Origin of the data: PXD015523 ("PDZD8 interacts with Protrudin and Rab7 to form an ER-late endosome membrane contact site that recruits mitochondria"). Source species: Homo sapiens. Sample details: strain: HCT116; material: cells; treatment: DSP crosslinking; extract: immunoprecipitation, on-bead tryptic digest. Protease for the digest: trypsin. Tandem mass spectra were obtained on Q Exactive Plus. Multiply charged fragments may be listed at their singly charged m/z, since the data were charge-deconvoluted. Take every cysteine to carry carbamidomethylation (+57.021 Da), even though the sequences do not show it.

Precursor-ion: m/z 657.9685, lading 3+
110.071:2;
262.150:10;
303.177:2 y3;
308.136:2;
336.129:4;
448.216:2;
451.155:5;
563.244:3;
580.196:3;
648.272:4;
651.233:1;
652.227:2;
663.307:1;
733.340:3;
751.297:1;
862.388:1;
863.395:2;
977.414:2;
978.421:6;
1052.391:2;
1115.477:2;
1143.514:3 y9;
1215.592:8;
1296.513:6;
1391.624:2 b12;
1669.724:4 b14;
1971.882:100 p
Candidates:
1. SGGQVRDEYRQDYDAGR (60%)
2. something else (40%)